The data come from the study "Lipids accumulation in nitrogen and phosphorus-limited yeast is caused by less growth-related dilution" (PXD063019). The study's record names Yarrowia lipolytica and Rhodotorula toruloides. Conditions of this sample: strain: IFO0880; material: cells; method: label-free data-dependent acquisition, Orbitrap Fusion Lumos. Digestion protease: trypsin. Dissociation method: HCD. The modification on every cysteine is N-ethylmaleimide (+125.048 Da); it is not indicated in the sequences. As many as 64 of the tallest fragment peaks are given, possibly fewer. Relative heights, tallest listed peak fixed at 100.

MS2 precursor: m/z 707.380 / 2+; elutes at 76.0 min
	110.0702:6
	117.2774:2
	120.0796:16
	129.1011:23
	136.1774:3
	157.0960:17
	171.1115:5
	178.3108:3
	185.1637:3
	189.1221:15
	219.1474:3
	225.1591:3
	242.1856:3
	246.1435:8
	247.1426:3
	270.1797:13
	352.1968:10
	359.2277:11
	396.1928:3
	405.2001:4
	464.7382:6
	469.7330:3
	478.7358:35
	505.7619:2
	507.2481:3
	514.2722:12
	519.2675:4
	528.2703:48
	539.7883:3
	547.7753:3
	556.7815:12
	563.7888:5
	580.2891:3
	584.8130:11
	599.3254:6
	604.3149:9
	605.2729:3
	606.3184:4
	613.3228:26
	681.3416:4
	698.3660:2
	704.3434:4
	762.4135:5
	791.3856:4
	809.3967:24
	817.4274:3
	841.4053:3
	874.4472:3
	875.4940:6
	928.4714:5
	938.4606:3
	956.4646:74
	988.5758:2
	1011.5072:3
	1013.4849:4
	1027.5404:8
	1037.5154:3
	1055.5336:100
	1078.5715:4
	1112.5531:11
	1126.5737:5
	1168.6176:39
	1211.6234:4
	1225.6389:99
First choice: TLHPMTQFVIGVA
Probability: 99%
Next best: nothing close
PTMs: none; Theoretical neutral mass: 1412.7486 Da; Cleavages seen: 8 of 12; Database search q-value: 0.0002; Order not fixed by the main ion series: T1-H3, P4-M5, V12-A13
Interpreted peaks: y2 189.1221 | y3 246.1435 | y4 359.2277 | b3 352.1968 | b5 580.2891 | b6 681.3416 | b7 809.3967 | b7 2+ 405.2001 | b8 956.4646 | b8 2+ 478.7358 | b9 1055.5336 | b9 2+ 528.2703 | b10 1168.6176 | b10 2+ 584.8130 | b11 1225.6389 | b11 2+ 613.3228 | y2-H2O 171.1115 | b7-H2O 791.3856 | b7-H2O 2+ 396.1928 | b8-H2O 938.4606 | b8-H2O 2+ 469.7330 | b9-H2O 1037.5154 | b9-H2O 2+ 519.2675 | b11-H2O 2+ 604.3149 | a8 928.4714 | a9 1027.5404 | int. GV-CO 129.1011 | int. GV 157.0960 | int. FV-CO 219.1474 | int. FV 247.1426 | int. VIG 270.1797 | int. PMTQF 605.2729 | int. PMTQFV 704.3434 | imm(H) 110.0702 | imm(F) 120.0796